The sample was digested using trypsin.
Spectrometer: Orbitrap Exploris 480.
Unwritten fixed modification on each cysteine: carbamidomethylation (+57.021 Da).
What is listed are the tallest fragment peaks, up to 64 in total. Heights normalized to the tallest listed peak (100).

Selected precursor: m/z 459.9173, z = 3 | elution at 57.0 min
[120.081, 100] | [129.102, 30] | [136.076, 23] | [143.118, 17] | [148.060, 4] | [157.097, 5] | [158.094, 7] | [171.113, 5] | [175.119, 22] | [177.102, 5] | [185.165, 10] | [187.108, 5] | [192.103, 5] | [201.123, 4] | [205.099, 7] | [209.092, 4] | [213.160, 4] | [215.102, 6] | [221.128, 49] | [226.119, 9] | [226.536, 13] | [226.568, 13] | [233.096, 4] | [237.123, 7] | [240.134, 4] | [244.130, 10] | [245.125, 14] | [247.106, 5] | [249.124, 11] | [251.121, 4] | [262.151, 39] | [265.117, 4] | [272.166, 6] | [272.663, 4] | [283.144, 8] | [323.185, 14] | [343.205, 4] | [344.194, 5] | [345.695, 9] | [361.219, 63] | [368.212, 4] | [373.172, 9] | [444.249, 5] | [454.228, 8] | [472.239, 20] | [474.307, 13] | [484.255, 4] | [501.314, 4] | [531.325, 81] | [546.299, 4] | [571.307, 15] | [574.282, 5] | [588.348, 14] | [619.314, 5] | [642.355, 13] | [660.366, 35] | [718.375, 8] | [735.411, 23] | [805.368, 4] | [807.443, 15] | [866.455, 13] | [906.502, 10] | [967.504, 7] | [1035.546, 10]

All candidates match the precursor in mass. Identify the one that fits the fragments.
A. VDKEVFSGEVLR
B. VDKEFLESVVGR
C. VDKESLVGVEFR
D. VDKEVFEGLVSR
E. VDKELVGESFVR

The answer is VDKEVFEGLVSR, option D. Counting the matched b and y ions gives 9 for A, 6 for B, 6 for C, 12 for D and 5 for E.

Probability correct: 0.99
What each peak is: 120.081 -> F immonium, 143.118 -> GL-28 internal, 158.094 -> y_1-17, 171.113 -> GL internal, 175.119 -> y_1, 185.165 -> LV-28 internal, 187.108 -> a_2, 213.160 -> LV internal, 215.102 -> b_2, 244.130 -> DK internal, 245.125 -> y_2-17, 262.151 -> y_2, 343.205 -> y_3-18, 344.194 -> y_3-17, 361.219 -> y_3, 373.172 -> DKE internal, 454.228 -> b_4-18, 472.239 -> b_4, 474.307 -> y_4, 531.325 -> y_5, 571.307 -> b_5, 642.355 -> y_6-18, 660.366 -> y_6, 718.375 -> b_6, 906.502 -> y_8, 1035.546 -> y_9